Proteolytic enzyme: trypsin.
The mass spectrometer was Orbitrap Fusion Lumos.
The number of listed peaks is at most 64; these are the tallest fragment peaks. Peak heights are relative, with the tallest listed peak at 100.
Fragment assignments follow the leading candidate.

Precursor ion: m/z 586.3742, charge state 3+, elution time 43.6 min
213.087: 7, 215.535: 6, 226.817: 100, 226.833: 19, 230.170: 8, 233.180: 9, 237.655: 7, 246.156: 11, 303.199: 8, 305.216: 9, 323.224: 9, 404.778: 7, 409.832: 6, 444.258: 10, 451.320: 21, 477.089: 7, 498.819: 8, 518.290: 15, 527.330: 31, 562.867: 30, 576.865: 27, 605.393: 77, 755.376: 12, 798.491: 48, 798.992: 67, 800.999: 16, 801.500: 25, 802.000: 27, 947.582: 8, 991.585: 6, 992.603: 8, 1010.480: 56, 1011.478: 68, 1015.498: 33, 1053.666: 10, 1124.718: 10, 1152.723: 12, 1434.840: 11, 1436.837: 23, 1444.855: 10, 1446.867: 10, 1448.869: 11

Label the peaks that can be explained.
451.320 -> y1 +K[TMTpro], 605.393 -> y3 +PG, 303.199 -> y3^2+, 404.778 -> b2^2+ +[TMTpro]-K[TMTpro]A, 498.819 -> b4^2+ +TS, 527.330 -> b5^2+ +G, 1152.723 -> b6 +V, 576.865 -> b6^2+, 305.216 -> intact tag

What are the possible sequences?
[TMTpro]-K[TMTpro]ATSGVPGK[TMTpro] (98%)